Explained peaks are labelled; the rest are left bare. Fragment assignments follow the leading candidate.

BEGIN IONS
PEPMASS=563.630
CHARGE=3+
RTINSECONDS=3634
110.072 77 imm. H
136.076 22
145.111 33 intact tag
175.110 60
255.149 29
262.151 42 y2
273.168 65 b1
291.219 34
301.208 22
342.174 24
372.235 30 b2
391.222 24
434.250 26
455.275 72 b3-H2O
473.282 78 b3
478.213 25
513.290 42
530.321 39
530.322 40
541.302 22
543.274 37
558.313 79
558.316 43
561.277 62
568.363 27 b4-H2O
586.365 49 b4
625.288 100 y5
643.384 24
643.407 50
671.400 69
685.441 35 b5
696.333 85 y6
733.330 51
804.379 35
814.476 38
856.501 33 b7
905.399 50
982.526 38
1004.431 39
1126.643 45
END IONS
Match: [iTRAQ4plex]-QVTIVGNHAFSESR
Probability: 99%
Alternatives: none close
Modified residues: an iTRAQ 4-plex tag on the N-terminus
Share of listed intensity explained: 40%
Cleavages seen: 9 of 13
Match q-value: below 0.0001
Protein's organism: Acidithiobacillus ferrooxidans
Residues whose order the peaks leave open: G6-N7, F10-E12, S13-R14

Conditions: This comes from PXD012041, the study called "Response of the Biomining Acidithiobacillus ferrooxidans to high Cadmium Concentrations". Sample origin: Acidithiobacillus ferrooxidans ATCC 53993. The peptides come from proteins digested with trypsin. MS/MS acquired on TripleTOF 5600.